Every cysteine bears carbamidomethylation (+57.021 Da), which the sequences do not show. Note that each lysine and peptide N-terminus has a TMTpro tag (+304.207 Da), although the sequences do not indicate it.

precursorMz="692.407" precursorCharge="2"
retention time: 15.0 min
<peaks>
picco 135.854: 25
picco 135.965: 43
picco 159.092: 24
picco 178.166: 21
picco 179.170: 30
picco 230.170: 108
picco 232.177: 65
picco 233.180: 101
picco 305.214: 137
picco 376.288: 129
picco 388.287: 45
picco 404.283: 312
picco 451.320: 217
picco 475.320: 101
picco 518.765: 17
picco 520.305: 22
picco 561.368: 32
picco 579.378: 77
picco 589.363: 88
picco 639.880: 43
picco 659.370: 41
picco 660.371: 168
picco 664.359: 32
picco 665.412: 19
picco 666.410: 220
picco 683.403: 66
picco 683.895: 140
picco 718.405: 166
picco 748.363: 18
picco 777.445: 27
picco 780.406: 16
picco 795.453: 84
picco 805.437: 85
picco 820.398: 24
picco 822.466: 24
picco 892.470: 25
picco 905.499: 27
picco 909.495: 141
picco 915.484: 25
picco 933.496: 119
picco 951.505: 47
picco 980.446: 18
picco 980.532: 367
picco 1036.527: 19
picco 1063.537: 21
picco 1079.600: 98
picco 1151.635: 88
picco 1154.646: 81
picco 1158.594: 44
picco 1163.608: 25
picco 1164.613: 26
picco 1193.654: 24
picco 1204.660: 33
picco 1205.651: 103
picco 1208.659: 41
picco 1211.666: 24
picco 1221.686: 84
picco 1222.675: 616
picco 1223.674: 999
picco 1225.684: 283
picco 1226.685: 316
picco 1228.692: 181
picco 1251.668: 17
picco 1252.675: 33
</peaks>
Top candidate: VANESQK, 0.99
Mods: only the fixed ones; Elemental formula: C47[13C]14H104N12[15N]4O19; Backbone bonds with an ion: 6 of 6; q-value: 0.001; Protein: Exocyst complex component 1 (Exoc1, Q8R3S6); Organism: Mus musculus; Neutral mass: 1382.799 Da; Residues the ladder does not order: none
Ions assigned: {"cleaved tag": 305.214, "a1+": 376.288, "b1+": 404.283, "y1+": 451.320, "b2+": 475.320, "a3+": 561.368, "y2+": 579.378, "b3+": 589.363, "y3+": 666.410, "p-H2O++": 683.403, "p-NH3++": 683.895, "b4+": 718.405, "y4-H2O+": 777.445, "y4+": 795.453, "b5+": 805.437, "y5-NH3+": 892.470, "a6+": 905.499, "y5+": 909.495, "b6-H2O+": 915.484, "b6+": 933.496, "y6+": 980.532}

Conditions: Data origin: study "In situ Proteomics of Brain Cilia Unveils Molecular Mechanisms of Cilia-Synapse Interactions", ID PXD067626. The sample was obtained from Mus musculus. Conditions of this sample: extract: streptavidin-enriched biotinylated proteins; fraction: fraction 4. Proteins were cut into peptides with trypsin. Fragmentation | HCD.